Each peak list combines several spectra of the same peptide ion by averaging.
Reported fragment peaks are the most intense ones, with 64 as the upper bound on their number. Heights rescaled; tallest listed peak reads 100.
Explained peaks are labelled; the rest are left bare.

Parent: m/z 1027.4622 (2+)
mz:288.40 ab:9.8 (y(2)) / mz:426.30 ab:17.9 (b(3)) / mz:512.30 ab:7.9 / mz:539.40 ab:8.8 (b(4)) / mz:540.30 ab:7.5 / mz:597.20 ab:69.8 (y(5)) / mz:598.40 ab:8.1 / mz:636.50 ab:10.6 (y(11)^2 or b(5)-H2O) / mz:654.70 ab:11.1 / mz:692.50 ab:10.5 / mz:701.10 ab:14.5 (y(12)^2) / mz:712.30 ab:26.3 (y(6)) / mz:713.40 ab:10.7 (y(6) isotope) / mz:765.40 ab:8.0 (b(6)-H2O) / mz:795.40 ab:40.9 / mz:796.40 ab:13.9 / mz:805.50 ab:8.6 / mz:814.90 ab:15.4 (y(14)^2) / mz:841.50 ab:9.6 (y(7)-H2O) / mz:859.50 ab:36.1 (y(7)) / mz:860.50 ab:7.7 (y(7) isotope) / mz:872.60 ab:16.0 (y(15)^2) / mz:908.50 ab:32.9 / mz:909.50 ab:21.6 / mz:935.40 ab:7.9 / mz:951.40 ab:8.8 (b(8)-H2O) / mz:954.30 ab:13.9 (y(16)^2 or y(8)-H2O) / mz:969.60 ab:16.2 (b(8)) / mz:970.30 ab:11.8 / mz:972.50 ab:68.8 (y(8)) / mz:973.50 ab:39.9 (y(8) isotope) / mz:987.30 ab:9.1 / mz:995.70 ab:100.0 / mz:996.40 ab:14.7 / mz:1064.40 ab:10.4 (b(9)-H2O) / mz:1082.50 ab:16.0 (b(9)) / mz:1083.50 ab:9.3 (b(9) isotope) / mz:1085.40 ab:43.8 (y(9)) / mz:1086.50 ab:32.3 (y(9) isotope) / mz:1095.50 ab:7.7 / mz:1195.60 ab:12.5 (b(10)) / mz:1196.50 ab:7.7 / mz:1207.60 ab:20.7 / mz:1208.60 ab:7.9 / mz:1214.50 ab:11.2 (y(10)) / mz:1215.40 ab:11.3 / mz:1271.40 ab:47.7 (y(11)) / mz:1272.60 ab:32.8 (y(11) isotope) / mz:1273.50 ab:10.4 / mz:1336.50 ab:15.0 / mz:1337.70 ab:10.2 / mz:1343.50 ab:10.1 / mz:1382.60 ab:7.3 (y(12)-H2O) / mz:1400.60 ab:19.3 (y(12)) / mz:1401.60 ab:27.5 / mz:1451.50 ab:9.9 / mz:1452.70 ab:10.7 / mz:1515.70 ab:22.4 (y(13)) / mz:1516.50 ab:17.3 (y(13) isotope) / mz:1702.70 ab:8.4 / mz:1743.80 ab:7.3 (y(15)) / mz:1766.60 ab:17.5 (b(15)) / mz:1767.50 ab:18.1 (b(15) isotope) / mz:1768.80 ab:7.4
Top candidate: FYDIDEGEILM[Oxidation]DGHDLR
Confidence: 99%
Alternatives: nothing close
PTMs: oxidation on M11; Molecular formula: C89H132N22O32S; Bonds covered: 12 of 16; Protein match: ATP-dependent lipid A-core flippase (msbA, P60752); Organism: Escherichia coli

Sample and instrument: Source species: Escherichia coli. Fragmentation by CID. Fragment tolerance: 0.5 m/z.